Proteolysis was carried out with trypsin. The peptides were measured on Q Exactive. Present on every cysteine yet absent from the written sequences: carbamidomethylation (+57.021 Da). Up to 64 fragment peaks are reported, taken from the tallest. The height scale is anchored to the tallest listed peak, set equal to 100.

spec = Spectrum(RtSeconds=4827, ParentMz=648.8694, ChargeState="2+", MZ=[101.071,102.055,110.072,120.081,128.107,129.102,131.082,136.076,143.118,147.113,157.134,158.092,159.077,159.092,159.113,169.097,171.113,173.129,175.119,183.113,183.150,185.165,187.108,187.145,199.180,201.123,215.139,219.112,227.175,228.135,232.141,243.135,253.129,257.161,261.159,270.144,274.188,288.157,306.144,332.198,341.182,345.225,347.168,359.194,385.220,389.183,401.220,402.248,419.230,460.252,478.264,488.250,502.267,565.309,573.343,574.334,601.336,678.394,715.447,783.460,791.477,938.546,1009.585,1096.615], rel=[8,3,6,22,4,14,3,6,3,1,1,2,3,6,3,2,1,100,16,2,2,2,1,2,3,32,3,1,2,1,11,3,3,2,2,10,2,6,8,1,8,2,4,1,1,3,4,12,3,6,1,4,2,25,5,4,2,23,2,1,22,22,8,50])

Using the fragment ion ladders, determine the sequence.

Precursor: m/z 648.8694; charge: 2+; neutral mass: 1295.724 Da.

We read the y series from the C-terminus, starting from water plus a proton (19.018):
y1 175.119: +156.101 = R
y2 274.188: +99.069 = V
y3 345.225: +71.037 = A
y4 402.248: +57.023 = G
y5 565.309: +163.061 = Y
y6 678.394: +113.085 = L/I
y7 791.477: +113.083 = L/I
y8 938.546: +147.069 = F
y9 1009.585: +71.039 = A
y10 1096.615: +87.030 = S
MH+ - last y ion: 200.12 = a gap consistent with L/I + S, or T + V

Stepping through the b ions from the N-terminus, beginning from a proton (1.007):
b2 201.123: +200.116 = a gap consistent with L/I + S, or T + V
b3 288.157: +87.034 = S
b4 359.194: +71.037 = A

Result: (200.116 Da)SAFLLYGAVR, incomplete where a mass is shown. I and L are not distinguished.

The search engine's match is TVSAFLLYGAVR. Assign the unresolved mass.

200.116: TV, 200.116 by calculation
The whole peptide comes to 1295.724 Da, against 1295.724 measured.

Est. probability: 0.99
Assignments: 120.081: imm. F, 131.082: internal-SA-CO, 136.076: imm. Y, 143.118: internal-AV-CO, 158.092: y1-NH3, 159.077: internal-SA, 159.113: internal-VS-CO, 169.097: internal-VS-H2O, 171.113: internal-AV, 173.129: a2, 175.119: y1, 183.113: b2-H2O, 187.108: internal-VS, 199.180: internal-LL-CO, 201.123: b2, 219.112: internal-AF, 227.175: internal-LL, 228.135: internal-GAV, 257.161: y2-NH3, 261.159: internal-FL, 270.144: b3-H2O, 274.188: y2, 288.157: b3, 306.144: internal-SAF, 332.198: internal-AFL, 341.182: b4-H2O, 345.225: y3, 359.194: b4, 385.220: y4-NH3, 402.248: y4, 419.230: internal-SAFL, 488.250: b5-H2O, 565.309: y5, 601.336: b6-H2O, 678.394: y6, 791.477: y7, 938.546: y8, 1009.585: y9, 1096.615: y10